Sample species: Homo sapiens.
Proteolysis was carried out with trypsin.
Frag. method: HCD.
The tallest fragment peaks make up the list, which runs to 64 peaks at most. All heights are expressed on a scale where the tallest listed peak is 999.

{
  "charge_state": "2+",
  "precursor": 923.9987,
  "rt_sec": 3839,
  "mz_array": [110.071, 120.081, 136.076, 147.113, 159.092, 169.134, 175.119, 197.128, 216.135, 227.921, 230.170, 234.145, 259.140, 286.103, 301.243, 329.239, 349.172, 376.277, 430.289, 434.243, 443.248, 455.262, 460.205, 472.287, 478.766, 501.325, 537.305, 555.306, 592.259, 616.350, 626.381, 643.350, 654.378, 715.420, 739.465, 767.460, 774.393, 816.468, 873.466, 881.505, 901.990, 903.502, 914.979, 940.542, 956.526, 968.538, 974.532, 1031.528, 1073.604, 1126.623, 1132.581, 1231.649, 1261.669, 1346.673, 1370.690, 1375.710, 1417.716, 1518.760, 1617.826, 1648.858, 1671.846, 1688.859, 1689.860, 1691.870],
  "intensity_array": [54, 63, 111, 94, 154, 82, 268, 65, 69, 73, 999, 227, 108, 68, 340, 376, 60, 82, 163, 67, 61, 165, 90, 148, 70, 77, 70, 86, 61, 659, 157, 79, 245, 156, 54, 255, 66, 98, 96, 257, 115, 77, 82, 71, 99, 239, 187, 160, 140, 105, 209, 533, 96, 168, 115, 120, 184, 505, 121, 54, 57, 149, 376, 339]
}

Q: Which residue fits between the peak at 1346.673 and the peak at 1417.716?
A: The interval measures 71.043 and matches alanine (A), residue mass 71.037.

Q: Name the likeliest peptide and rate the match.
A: {"[TMT6plex]-VTADVTSAVMGNPVTR": "99%"}

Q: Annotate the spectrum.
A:
int. PV-CO: 169.134
y1+: 175.119
int. PV: 197.128
intact tag: 230.170
y2-NH3+: 259.140
a1+: 301.243
b1+: 329.239
b2+: 430.289
y4-NH3+: 455.262
y4+: 472.287
b3+: 501.325
b4+: 616.350
y6+: 643.350
b5+: 715.420
y7+: 774.393
b6+: 816.468
y8+: 873.466
b7+: 903.502
b8-H2O+: 956.526
b8+: 974.532
y10+: 1031.528
b9+: 1073.604
y11+: 1132.581
y12+: 1231.649
b11+: 1261.669
y13+: 1346.673
b12+: 1375.710
y14+: 1417.716
y15+: 1518.760

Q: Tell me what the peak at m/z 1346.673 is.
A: At m/z 1346.673 the ion is y13+, which denotes the last 13 residues (DVTSAVMGNPVTR), charge 1+.

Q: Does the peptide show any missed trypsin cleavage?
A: The peptide contains none.